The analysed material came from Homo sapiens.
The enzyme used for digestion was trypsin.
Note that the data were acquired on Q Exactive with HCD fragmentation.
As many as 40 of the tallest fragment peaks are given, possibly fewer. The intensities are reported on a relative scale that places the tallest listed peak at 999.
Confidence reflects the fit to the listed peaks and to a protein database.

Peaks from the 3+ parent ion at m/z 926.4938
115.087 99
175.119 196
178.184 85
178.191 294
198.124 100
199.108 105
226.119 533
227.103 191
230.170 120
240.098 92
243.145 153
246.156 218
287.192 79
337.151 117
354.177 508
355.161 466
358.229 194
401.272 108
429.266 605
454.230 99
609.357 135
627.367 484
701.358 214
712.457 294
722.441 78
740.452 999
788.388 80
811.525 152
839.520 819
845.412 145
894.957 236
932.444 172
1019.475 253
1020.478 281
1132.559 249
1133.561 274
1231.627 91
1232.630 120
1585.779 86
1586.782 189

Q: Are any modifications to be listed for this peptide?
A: Affirmative: a TMT 6/10/11-plex tag on the N-terminus.

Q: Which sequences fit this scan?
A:
1) [+229.1629]-GAAPTLVPQQPEQVLSSGSPAASEAR, probability 99%

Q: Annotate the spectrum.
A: 175.119 y1, 198.124 internal PQ-CO, 199.108 internal PT, 226.119 internal PQ, 227.103 internal PE, 230.170 tag ion, 246.156 y2, 287.192 b1, 337.151 internal QPE-H2O, 354.177 internal PQQ, 355.161 internal QPE, 358.229 b2, 401.272 a3, 429.266 b3, 454.230 internal PEQV, 609.357 b5-H2O, 627.367 b5, 701.358 y7, 712.457 a6, 722.441 b6-H2O, 740.452 b6, 788.388 y8, 811.525 a7, 839.520 b7, 845.412 y9, 932.444 y10, 1019.475 y11, 1020.478 y11 13C, 1132.559 y12, 1133.561 y12 13C, 1231.627 y13, 1232.630 y13 13C, 1585.779 y16

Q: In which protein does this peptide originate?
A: Pro-interleukin-16 (IL16, Q14005), residues 890 to 915.

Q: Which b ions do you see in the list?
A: b1, b2, b3, b5, b6 and b7.

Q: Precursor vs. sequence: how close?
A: That is an error of +1.3 ppm, since the calculated m/z is 926.4926.

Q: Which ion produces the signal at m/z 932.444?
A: The m/z 932.444 peak is y10, meaning the last 10 residues (SGSPAASEAR), charge 1+.